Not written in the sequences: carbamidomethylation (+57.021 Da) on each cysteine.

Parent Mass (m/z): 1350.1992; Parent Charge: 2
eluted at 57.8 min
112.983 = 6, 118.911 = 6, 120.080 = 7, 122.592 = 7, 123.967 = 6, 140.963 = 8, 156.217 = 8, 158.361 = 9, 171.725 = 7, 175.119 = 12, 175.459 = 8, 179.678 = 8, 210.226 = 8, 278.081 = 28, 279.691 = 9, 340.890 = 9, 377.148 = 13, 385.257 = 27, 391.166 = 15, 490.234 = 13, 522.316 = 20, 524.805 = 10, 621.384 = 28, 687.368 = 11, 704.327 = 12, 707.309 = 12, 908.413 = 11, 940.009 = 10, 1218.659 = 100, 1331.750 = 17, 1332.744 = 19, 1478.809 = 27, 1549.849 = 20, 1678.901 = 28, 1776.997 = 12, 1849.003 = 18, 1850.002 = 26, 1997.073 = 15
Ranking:
- GGM(+31.99)IVDVFGIEAFLPGSQIDVHPIR (prob. 85%)
Formula: C122H191N31O36S
Mass error: +1.8 ppm
Backbone bonds with an ion: 15 of 24
Measured neutral mass: 2698.384 Da
Order not shown by the fragments: G1-M3, D6-V7, P15-D20, P23-I24
Peak identities: 120.08 [immonium F], 175.12 [y1], 278.08 [b3], 385.26 [y3], 391.17 [b4], 490.23 [b5], 522.32 [y4], 621.38 [y5], 704.33 [b7], 908.41 [b9], 1218.66 [y11], 1331.75 [y12], 1332.74 [y12 isotope], 1478.81 [y13], 1549.85 [y14], 1678.90 [y15], 1849.00 [y17], 1850.00 [y17 isotope]

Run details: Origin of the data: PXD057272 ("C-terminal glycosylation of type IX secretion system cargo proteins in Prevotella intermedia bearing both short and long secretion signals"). Species sampled: Prevotella intermedia ATCC 25611 = DSM 20706. Enzyme used for proteolysis: trypsin. The spectra were recorded on Orbitrap Fusion Lumos.